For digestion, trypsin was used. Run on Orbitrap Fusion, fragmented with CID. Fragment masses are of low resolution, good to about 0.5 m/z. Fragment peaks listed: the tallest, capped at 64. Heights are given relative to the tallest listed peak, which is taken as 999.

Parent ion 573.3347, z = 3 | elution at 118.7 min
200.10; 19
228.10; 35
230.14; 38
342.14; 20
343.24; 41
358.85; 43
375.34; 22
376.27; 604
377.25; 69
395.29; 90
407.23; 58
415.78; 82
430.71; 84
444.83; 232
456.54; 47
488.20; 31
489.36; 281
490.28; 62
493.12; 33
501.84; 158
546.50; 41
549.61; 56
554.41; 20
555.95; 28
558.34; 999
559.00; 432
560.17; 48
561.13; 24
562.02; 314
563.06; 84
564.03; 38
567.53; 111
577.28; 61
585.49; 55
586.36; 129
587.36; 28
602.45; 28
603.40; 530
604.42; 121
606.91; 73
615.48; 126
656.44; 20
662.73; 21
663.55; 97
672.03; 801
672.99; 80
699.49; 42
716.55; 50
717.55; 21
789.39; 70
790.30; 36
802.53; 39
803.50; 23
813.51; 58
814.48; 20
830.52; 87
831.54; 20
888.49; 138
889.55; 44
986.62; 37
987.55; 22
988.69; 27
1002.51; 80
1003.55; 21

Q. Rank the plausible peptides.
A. (tmt)-ISM(ox)PDVNLNLK(tmt) (prob. 99%)

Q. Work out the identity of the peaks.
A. 376.27 [y1]; 489.36 [y2]; 603.40 [y3]; 716.55 [y4]; 830.52 [y5]; 415.78 [y5^2]; 343.24 [b1]; 577.28 [b3]; 789.39 [b5]; 395.29 [b5^2]; 888.49 [b6]; 444.83 [b6^2]; 1002.51 [b7]; 501.84 [b7^2]; 558.34 [b8^2]; 615.48 [b9^2]; 672.03 [b10^2]; 586.36 [y3-NH3]; 699.49 [y4-NH3]; 813.51 [y5-NH3]; 656.44 [b4-H2O]; 567.53 [precursor-H2O^3]; 377.25 [y1 iso1]; 490.28 [y2 iso1]; 587.36 [y3-NH3 iso1]; 604.42 [y3 iso1]; 717.55 [y4 iso1]; 790.30 [b5 iso1]; 814.48 [y5-NH3 iso1]; 831.54 [y5 iso1]; 889.55 [b6 iso1]; 1003.55 [b7 iso1]

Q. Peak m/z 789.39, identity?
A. m/z 789.39, ion b5, the first 5 residues (ISMPD), charge 1+.